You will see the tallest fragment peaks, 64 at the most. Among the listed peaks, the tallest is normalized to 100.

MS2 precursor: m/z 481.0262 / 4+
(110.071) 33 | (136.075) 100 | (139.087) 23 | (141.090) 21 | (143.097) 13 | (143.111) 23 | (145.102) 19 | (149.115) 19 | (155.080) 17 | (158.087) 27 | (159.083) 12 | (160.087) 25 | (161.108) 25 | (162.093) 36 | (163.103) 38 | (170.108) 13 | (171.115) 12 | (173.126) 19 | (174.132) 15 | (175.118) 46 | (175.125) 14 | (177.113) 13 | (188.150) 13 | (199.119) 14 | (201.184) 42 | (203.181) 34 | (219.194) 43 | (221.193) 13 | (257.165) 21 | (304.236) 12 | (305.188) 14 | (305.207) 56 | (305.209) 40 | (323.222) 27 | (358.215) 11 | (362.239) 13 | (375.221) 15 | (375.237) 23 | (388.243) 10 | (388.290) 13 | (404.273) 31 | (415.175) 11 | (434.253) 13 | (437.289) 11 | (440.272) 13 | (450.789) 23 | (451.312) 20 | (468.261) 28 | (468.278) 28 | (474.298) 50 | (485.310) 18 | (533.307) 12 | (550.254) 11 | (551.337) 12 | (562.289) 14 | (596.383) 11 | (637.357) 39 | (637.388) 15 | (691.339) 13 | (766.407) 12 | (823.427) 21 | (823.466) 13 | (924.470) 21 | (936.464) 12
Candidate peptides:
* [iTRAQ8plex]-YK[iTRAQ8plex]PTGEYVTVR: almost certain
Formula: C74[13C]14H141N21[15N]2O24 | Intensity explained: 29% | Bonds covered: 9 of 10 | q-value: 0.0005 | Species: Felis catus
Marked peaks: 136.075 Y immonium; 474.298 y4; 175.118 y1; 305.209 whole tag; 637.357 y5; 468.278 b1; 375.237 y3; 450.789 b2++; 924.470 y8; 823.427 y7; 440.272 a1; 766.407 y6

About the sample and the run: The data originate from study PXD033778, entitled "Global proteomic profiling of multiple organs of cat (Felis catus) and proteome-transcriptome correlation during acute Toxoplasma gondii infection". Sample organism: Felis catus. Conditions of this sample: time: 7 days post-infection. Digest: trypsin. Instrument | TripleTOF 5600.